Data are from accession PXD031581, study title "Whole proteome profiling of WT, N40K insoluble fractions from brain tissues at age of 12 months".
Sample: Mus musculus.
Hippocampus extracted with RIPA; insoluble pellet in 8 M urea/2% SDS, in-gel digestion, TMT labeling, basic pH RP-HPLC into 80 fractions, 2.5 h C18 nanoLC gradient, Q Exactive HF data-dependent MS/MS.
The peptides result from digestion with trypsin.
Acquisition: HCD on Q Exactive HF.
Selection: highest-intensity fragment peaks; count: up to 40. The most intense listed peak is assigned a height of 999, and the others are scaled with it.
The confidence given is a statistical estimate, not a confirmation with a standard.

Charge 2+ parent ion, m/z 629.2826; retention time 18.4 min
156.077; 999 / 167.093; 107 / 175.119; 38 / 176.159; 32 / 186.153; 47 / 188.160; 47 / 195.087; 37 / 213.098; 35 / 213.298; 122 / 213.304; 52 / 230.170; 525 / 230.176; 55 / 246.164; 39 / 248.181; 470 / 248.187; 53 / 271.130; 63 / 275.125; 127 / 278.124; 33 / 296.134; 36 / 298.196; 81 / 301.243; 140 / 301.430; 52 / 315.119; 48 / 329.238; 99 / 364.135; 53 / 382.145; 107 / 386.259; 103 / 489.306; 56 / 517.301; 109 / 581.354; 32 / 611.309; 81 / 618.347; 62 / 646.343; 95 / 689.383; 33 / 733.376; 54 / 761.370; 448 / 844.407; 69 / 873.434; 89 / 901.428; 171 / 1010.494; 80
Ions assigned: 156.077 is y1 +H; 329.238 is b1 +[TMT6plex]-V; 386.259 is b2 +G; 517.301 is b3 +M; 646.343 is b4 +E; 761.370 is b5 +D; 275.125 is y2-H2O; 844.407 is b6-CH4SO; 901.428 is b7-CH4SO; 301.243 is a1; 489.306 is a3; 618.347 is a4; 733.376 is a5; 167.093 is internal GH-CO; 195.087 is internal GH; 230.170 is intact tag
Matches:
1. [TMT6plex]-VGMEDM[Oxidation]GHH (prob. 99%)
Mods: a TMT 6/10/11-plex tag on the N-terminus and oxidation on M6
Chemical formula: C48[13C]4H81N14[15N]O17S2
Theoretical neutral mass: 1256.5481 Da
Share of listed intensity explained: 64%
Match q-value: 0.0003
Protein's organism: Mus musculus
Order not shown by the fragments: M6-H8